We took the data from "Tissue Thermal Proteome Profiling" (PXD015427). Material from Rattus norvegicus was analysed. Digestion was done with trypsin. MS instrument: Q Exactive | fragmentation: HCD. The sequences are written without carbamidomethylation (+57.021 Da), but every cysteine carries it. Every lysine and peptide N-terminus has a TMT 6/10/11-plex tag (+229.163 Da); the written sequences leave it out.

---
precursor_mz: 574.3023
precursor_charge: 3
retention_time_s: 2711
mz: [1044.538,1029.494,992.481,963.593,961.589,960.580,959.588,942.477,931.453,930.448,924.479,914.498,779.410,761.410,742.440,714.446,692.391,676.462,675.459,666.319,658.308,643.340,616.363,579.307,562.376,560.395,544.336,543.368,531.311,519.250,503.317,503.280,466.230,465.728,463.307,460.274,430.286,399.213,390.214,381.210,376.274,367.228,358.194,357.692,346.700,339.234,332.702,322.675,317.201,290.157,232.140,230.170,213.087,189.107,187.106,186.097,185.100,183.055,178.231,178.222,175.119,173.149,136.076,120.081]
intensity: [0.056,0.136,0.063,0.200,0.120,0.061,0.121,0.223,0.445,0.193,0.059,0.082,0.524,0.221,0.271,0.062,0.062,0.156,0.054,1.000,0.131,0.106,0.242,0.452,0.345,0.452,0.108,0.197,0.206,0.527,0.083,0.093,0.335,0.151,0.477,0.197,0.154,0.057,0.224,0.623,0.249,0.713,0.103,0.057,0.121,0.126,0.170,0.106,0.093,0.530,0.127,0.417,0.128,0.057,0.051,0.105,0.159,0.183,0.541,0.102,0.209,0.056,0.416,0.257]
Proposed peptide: HPDISYIFGTEGR (0.99)
Formula: C75[13C]4H118N19[15N]O23
Calculated mass: 1719.8783 Da
Taxon: Rattus norvegicus
Neutral mass: 1719.885 Da
Stretches of unproven order: P2-D3, G9-E11
Peak annotations:
y1 +R: 175.12
y2 +G: 232.14
y5 +GTE: 519.25
y6 +F: 666.32
y9 +SYI: 1029.49
b1 +H: 367.23
b3 +PD: 579.31
b3^2: 290.16
b4 +I: 692.39
b4^2: 346.70
b5^2 +S: 390.21
b6 +Y: 942.48
b5-18: 761.41
b5-18^2: 381.21
b6-18: 924.48
a1: 339.23
int. PD: 213.09
immonium F: 120.08
immonium Y: 136.08
tag ion: 230.17
Another precursor seems to contribute: HFEATDILVSK, charge 3, m/z 573.33; its peaks: y1 376.27, y2 463.31, y3 562.38, b3 643.34, y4 675.46, b6 930.45